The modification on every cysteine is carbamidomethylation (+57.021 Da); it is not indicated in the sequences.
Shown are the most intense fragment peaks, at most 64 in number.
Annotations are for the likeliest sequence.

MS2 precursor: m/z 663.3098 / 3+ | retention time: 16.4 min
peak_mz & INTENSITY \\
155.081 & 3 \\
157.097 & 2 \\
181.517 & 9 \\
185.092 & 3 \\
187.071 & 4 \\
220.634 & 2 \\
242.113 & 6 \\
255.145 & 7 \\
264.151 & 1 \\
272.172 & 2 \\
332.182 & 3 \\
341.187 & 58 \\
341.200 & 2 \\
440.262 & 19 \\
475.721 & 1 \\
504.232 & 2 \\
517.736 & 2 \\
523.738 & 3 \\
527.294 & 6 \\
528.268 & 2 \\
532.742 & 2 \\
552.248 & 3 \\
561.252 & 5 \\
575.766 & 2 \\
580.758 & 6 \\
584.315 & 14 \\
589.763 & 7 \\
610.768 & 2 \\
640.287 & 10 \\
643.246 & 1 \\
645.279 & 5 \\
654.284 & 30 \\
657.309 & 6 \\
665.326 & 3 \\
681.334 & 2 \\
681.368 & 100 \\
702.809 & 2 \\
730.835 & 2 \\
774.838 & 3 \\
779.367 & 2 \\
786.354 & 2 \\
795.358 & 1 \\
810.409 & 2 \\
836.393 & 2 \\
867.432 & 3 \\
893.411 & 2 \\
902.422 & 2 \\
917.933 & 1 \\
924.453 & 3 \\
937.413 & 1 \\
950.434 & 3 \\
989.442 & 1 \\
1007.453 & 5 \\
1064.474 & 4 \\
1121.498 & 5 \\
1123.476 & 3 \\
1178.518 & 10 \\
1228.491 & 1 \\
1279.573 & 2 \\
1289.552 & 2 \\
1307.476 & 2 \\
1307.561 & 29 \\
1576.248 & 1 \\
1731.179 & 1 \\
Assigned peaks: 272.172 = y(2) +PR, 440.262 = y(4) +PA, 220.634 = y(4)++, 527.294 = y(5) +S, 264.151 = y(5)++, 584.315 = y(6) +G, 681.368 = y(7) +P, 341.187 = y(7)++, 810.409 = y(8) +E, 867.432 = y(9) +G, 924.453 = y(10) +G, 730.835 = y(18)++, 795.358 = y(19)++ +E, 902.422 = y(21)++ +TL, 185.092 = b(2) +SP, 528.268 = b(5) +TLE, 665.326 = b(6) +H, 779.367 = b(8) +GG, 836.393 = b(9) +G, 893.411 = b(10) +G, 950.434 = b(11) +G, 475.721 = b(11)++, 1007.453 = b(12) +G, 504.232 = b(12)++, 1064.474 = b(13) +G, 532.742 = b(13)++, 1121.498 = b(14) +G, 561.252 = b(14)++, 1178.518 = b(15) +G, 589.763 = b(15)++, 1307.561 = b(16) +E, 654.284 = b(16)++, 702.809 = b(17)++ +P, 774.838 = b(19)++ +GS, 255.145 = y(2)-NH3, 332.182 = y(7)-H2O++, 786.354 = y(19)-H2O++, 989.442 = b(12)-H2O, 523.738 = b(13)-H2O++, 552.248 = b(14)-H2O++, 580.758 = b(15)-H2O++, 1289.552 = b(16)-H2O, 645.279 = b(16)-H2O++, 157.097 = a(2), 1279.573 = a(16), 657.309 = p-H2O+++, 155.081 = internal PG, 187.071 = internal GE, 242.113 = internal PGS
Best candidate: SPTLEHGGGGGGGGGEPGSPAPR (almost certain, 99%)
PTMs: none
Monoisotopic mass: 1986.9144 Da
Precursor mass error: -3.4 ppm
Matched intensity: 90%
Organism: Chlamydomonas reinhardtii
Observed mass: 1986.908 Da
Order taken from the database: S1-P2, T3-L4, P20-A21, P22-R23

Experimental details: The sample originates from Chlamydomonas reinhardtii. Conditions of this sample: strain: CC-4422 (dhc1b-3, mt+); genotype: dhc1b-3 temperature-sensitive dynein-2 heavy chain mutant; material: cilia; treatment: 34 °C for 10 hours, in situ DSSO cross-linking; medium: Tris-acetate-phosphate (TAP); extract: DSSO cross-linked peptides, size exclusion chromatography fraction; fraction: SEC C4. Cleavage enzyme: trypsin. The instrument in this experiment was Orbitrap Eclipse.